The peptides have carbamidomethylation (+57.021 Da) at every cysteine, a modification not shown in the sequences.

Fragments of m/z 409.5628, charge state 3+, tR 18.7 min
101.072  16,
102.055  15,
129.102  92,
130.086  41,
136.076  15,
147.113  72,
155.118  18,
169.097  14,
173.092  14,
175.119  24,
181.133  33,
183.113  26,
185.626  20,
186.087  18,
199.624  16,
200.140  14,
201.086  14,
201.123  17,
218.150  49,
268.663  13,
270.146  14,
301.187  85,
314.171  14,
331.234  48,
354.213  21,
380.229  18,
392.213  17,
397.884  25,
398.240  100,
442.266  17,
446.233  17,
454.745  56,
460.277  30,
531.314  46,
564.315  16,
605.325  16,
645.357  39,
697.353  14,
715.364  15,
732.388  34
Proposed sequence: KTAPPSNAELAK, 0.99
Molecular formula: C53H91N15O18
Monoisotopic mass: 1225.6667 Da
Share of listed intensity explained: 77%
Backbone bonds with an ion: 9 of 11
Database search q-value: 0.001
Protein: Chlorophyll a-b binding protein, chloroplastic (AXG93_3036s1330, A0A176WA68)
Taxon: Marchantia polymorpha
Termini: one end was not made by the enzyme
Residues whose order the peaks leave open: K1-A3
Fragment assignments: immonium E (102.055); y1-H2O (129.102); y1-NH3 (130.086); y1 (147.113); internal AP (169.097); internal TA (173.092); internal NA (186.087); b4 2+ (199.624); y2-H2O (200.140); internal AE (201.086); y2-NH3 (201.123); y2 (218.150); internal TAP (270.146); b3 (301.187); internal AEL (314.171); y3 (331.234); b4-H2O (380.229); b4 (398.240); y4-H2O (442.266); y9-H2O 2+ (454.745); y4 (460.277); y5 (531.314); b6-H2O (564.315); y6 (645.357); y7-NH3 (715.364); y7 (732.388)

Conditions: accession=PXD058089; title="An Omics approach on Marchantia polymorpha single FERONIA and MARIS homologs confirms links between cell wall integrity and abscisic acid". The sample comes from Marchantia polymorpha. The protein sample was treated with trypsin for digestion. Note that the data were acquired on Q Exactive Plus with HCD fragmentation.